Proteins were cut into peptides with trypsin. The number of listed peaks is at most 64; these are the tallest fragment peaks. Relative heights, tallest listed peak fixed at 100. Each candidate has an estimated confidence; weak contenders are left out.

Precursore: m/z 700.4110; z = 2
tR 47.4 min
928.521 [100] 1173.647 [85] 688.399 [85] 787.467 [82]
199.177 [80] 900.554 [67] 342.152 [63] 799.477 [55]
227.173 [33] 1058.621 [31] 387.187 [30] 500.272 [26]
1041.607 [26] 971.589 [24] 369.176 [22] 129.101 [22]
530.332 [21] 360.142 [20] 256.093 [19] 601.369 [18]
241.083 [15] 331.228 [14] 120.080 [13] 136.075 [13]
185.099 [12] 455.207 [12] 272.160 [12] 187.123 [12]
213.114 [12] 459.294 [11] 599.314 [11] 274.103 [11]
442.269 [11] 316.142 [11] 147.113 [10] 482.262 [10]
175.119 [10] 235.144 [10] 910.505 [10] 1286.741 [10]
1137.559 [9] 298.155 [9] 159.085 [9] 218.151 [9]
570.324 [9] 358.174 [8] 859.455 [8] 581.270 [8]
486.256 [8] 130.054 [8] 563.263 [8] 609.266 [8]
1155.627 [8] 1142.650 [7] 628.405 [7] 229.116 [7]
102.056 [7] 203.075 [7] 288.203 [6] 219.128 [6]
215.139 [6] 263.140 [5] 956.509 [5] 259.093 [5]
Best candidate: ILDSALVSAAQLAK
Confidence in the match: almost certain
PTMs: none
Chemical formula: C62H110N16O20
Theoretical neutral mass: 1398.8082 Da
Matched intensity: 55%
Backbone bonds with an ion: 12 of 13
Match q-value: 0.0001
Order not shown by the fragments: Q11-L12
Fragment assignments:
  1173.65 y12
  688.40 y7
  787.47 y8
  199.18 a2
  900.55 y9
  227.17 b2
  1058.62 y11
  387.19 int. LDSA
  500.27 b5
  971.59 y10
  129.10 y1-H2O
  530.33 y5
  256.09 int. DSA-H2O
  601.37 y6
  272.16 int. SAL
  459.29 y4
  274.10 int. DSA
  442.27 y4-NH3
  147.11 y1
  482.26 b5-H2O
  1286.74 y13
  218.15 y2
  358.17 int. SAAQ
  1155.63 y12-H2O